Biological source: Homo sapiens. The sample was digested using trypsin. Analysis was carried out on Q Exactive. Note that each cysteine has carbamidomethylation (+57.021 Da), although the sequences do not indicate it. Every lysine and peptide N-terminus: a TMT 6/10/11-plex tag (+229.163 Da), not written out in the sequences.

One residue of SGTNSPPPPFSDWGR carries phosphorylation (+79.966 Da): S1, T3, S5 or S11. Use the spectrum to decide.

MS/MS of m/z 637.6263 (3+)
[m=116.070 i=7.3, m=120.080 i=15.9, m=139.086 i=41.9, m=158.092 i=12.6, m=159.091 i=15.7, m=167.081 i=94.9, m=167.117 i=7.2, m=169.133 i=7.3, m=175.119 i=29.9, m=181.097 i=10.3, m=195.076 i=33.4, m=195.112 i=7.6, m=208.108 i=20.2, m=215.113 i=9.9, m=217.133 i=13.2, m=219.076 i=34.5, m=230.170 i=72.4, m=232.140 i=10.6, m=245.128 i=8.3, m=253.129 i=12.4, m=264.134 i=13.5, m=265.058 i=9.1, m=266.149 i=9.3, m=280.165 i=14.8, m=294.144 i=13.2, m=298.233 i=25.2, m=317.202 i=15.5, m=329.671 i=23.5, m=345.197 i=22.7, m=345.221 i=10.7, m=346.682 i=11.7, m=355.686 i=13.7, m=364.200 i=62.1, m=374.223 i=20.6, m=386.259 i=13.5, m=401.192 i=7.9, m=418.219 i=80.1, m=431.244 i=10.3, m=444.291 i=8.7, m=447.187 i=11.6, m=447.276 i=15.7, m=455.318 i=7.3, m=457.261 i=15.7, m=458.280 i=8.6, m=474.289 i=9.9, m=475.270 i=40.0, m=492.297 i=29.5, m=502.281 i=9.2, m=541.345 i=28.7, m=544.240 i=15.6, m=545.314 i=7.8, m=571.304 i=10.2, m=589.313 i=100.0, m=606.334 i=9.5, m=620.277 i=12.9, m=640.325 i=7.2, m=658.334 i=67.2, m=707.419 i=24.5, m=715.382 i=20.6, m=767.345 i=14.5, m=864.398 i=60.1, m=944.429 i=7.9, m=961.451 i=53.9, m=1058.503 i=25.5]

The position is S5, as in SGTNS[Phospho]PPPPFSDWGR. Agreement with b3 at 475.270 and b4 at 589.313 is found for S5 but not for T3. The signal assigned to b2 at 374.223, b3 at 475.270 and b4 at 589.313 is compatible with S5 and not with S1. A fit to y7 at 864.398, y8 at 961.451 and y9 at 1058.503 is obtained with S5 and not with S11.

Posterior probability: 0.99
Annotation: 120.080 = imm F; 158.092 = y1-17; 159.091 = imm W; 167.117 = internal-PP-28; 175.119 = y1; 195.112 = internal-PP; 215.113 = y2-17; 217.133 = internal-PF-28; 230.170 = intact tag; 232.140 = y2; 245.128 = internal-PF; 265.058 = internal-S[Phospho]P; 317.202 = b1; 374.223 = b2; 401.192 = y3-17; 418.219 = y3; 447.187 = internal-PFSD; 447.276 = a3; 457.261 = b3-18; 475.270 = b3; 544.240 = internal-PPFSD; 571.304 = b4-18; 589.313 = b4; 620.277 = y5; 658.334 = b5-98; 767.345 = y6; 864.398 = y7; 944.429 = y8-17; 961.451 = y8; 1058.503 = y9